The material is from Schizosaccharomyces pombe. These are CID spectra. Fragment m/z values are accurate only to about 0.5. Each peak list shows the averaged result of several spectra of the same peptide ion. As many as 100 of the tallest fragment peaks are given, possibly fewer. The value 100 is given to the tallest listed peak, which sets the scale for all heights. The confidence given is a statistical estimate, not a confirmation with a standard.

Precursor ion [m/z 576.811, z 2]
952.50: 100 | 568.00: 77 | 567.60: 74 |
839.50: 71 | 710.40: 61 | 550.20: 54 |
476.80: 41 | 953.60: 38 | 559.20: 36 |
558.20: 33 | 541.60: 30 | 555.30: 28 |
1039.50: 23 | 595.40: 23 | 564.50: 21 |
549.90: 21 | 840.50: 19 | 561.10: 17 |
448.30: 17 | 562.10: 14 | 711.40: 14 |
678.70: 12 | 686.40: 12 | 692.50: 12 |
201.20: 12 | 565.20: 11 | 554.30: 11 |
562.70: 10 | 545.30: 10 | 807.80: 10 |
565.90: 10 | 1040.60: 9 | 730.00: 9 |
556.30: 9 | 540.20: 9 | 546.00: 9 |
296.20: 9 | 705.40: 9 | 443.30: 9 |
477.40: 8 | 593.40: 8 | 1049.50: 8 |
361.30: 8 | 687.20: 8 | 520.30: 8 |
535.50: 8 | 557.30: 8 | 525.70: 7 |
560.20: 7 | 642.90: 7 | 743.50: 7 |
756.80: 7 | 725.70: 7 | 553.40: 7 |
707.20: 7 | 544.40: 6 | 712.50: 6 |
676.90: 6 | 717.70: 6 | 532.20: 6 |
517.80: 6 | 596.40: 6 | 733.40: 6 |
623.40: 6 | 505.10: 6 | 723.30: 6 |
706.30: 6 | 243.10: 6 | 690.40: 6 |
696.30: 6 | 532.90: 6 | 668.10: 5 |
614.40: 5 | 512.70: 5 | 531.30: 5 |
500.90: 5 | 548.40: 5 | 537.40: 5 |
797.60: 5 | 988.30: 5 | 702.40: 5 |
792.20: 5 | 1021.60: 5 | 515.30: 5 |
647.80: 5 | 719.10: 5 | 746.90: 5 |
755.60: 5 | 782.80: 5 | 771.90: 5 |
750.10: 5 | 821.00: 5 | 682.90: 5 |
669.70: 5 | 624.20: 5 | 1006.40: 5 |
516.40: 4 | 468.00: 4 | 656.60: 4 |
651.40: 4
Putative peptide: LSLEDFSTIK (99%)
Modified residues: none; Monoisotopic mass: 1151.6074 Da; Explained intensity: 44%; Backbone bonds with an ion: 7 of 9; Protein match: Serine/threonine-protein kinase orb6 (orb6, O13310)
Fragment assignments: y3 (361.30), y4 (448.30), y5 (595.40), y6 (710.40), y7 (839.50), y8 (952.50), y8 2+ (476.80), y9 (1039.50), b2 (201.20), b4 (443.30), b5 (558.20), b6 (705.40), y9-H2O (1021.60), b3-H2O (296.20), b5-H2O (540.20), p-H2O 2+ (568.00), y5 13C (596.40), y6 13C (711.40), y7 13C (840.50), y8 13C (953.60), y9 13C (1040.60)